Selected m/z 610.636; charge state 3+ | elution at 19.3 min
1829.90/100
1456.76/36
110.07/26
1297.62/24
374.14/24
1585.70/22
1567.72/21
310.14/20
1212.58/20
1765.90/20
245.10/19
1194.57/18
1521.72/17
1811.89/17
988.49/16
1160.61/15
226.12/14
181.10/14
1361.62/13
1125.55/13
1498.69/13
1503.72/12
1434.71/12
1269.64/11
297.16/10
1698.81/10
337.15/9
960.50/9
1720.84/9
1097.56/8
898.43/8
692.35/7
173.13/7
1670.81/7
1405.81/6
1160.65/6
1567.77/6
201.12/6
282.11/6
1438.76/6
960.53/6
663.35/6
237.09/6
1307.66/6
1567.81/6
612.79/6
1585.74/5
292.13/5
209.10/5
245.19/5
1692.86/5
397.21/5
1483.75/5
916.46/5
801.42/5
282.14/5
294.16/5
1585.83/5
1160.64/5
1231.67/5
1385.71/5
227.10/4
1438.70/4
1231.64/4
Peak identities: y2 +IL at 245.19, y10 at 1160.61, y11 +A at 1231.67, y13 +PQ at 1456.76, y14 +E at 1585.83, b2 +M(+15.99)P at 245.10, b3 +E at 374.14, b12 at 1361.62, b13 +H at 1498.69, b14 +S at 1585.74, b15 +I at 1698.81, y13-H2O at 1438.76, y14-H2O at 1567.81, b2-CH4SO at 181.10, b3-CH4SO at 310.14, b9-CH4SO at 916.46, b14-CH4SO at 1521.72, b14-H2O at 1567.72, a15 at 1670.81, parent at 1829.90, internal-APG at 226.12, internal-PQA at 297.16, internal-PGRYFA at 692.35, H immonium at 110.07
Shortlist:
1. M(+15.99)PEPQAPGRYFAHSIL | 0.99
Monoisotopic mass: 1828.8930 Da
Share of listed intensity explained: 53%
Bonds covered: 8 of 15
Observed mass: 1828.886 Da
Order not fixed by the main ion series: M1-P2, P4-Q5, P7-A12

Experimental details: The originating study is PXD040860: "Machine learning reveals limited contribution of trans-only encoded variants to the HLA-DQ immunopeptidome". Organism: Homo sapiens. HLA-DQ-bound peptides were purified with an HLA-DQ-specific antibody from 16 HLA-homozygous B lymphoblastoid cell lines covering 14 frequent HLA-DQ molecules. The data were used to train and evaluate a peptide presentation predictor and to test whether trans-only HLA-DQ alpha/beta variants contribute to the HLA-DQ immunopeptidome. Each cell line's eluate was fractionated by reversed-phase HPLC, and each fraction was run separately. Recorded for this sample: run type: fraction series; strain: IHW09072; material: HLA-homozygous B lymphoblastoid cells; medium: RPMI with 15% fetal bovine serum and sodium pyruvate; extract: HLA-DQ-bound peptides (SPVL3 antibody affinity eluate); fraction: RP-HPLC fraction 22. Undigested sample; no protease applied. Run on TripleTOF 5600.